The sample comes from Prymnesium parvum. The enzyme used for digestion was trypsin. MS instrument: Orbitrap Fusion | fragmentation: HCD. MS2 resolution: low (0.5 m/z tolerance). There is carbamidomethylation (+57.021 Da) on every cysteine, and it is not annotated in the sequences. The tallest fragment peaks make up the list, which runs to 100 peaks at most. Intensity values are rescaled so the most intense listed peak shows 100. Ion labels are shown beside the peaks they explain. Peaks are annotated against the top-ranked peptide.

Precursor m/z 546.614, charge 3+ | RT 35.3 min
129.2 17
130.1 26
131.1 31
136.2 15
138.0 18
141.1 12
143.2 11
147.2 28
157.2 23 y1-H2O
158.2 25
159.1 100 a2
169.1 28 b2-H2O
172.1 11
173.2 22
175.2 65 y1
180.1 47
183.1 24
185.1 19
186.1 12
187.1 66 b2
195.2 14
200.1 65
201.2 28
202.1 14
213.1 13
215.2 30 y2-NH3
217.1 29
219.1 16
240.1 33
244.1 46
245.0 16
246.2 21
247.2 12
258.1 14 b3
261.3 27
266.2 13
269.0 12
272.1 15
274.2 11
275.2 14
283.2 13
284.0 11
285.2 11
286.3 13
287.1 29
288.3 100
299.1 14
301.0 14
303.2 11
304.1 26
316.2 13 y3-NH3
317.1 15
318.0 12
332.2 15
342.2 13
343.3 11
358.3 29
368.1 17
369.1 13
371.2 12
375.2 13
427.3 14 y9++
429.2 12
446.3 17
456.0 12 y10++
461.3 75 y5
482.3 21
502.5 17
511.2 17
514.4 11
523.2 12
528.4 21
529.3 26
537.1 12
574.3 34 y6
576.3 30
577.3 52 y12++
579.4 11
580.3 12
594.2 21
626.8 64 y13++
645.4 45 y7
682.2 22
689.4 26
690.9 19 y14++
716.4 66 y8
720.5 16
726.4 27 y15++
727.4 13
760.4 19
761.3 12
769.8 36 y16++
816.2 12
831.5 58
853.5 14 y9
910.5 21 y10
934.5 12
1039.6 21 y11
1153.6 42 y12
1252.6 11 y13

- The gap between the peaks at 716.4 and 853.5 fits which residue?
  A gap of 137.1 fits histidine (H), residue mass 137.1.

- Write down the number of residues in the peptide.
  17 residues in total.

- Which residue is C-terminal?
  Arginine (R).

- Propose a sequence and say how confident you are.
  1. VSAQVNEGHAAIGATGR, probability 99%

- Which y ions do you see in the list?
  y1, y5, y6, y7, y8, y9, y10, y11, y12, y13, y14, y15 and y16.

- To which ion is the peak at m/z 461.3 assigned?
  Peak m/z 461.3 -> y5: the last 5 residues (GATGR), charge 1+.

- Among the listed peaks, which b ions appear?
  b2 and b3.

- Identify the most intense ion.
  The ion observed at m/z 159.1 is a2. It represents the first 2 residues (VS), charge 1+, minus CO.